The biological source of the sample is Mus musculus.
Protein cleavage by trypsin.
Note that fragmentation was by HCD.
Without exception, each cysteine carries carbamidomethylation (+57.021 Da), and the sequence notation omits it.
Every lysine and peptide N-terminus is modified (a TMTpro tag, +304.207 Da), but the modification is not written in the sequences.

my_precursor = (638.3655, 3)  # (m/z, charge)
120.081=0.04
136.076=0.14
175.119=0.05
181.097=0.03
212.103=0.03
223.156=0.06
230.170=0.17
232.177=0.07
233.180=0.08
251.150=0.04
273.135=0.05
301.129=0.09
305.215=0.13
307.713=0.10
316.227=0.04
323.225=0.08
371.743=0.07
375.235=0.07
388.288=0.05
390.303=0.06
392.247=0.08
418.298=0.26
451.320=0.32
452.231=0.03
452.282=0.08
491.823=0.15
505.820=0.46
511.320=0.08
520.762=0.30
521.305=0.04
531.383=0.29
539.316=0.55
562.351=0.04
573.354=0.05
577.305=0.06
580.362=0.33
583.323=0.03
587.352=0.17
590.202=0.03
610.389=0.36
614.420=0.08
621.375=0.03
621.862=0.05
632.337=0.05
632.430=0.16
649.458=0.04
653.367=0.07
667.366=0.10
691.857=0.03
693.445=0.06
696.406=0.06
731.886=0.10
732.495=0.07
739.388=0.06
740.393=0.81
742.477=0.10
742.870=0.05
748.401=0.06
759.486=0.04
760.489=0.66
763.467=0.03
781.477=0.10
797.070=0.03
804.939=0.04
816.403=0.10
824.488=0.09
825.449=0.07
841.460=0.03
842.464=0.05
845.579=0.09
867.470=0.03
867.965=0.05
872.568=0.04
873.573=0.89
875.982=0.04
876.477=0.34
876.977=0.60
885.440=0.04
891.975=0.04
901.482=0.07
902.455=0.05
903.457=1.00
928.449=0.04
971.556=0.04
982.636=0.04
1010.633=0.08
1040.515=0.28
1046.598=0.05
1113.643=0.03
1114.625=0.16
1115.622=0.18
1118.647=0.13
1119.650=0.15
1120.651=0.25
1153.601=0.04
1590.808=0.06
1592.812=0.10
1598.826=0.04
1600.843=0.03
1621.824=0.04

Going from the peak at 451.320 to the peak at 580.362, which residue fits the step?
A difference of 129.042 is observed; it matches glutamate (E), residue mass 129.043.

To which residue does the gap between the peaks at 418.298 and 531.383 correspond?
The difference is 113.085, which corresponds to leucine or isoleucine (L/I), residue mass 113.084.

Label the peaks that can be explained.
m/z 136.076: imm Y
m/z 223.156: internal-LH-CO
m/z 251.150: internal-LH
m/z 273.135: internal-HY-CO
m/z 301.129: internal-HY
m/z 305.215: tag ion
m/z 390.303: a1
m/z 418.298: b1
m/z 451.320: y1
m/z 452.231: y4^2+
m/z 505.820: b6^2+
m/z 520.762: y5^2+
m/z 531.383: b2
m/z 562.351: y2-H2O
m/z 577.305: y6^2+
m/z 580.362: y2
m/z 587.352: b7^2+
m/z 590.202: internal-HYCE
m/z 614.420: b3-H2O
m/z 632.430: b3
m/z 667.366: b8^2+
m/z 691.857: y8^2+
m/z 731.886: b9^2+
m/z 732.495: a4
m/z 739.388: y9-H2O^2+
m/z 740.393: y3
m/z 742.477: b4-H2O
m/z 748.401: y9^2+
m/z 760.489: b4
m/z 845.579: a5
m/z 873.573: b5
m/z 885.440: y4-H2O
m/z 903.457: y4
m/z 982.636: a6
m/z 1010.633: b6
m/z 1040.515: y5
m/z 1153.601: y6

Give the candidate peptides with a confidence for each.
LLTQLHYCEK, probability 99%

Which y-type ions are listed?
y1, y2, y3, y4, y5, y6, y8 and y9.

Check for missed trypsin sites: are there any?
Count: 0.

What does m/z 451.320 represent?
m/z 451.320 is labelled y1, which refers to the last residue (K), charge 1+.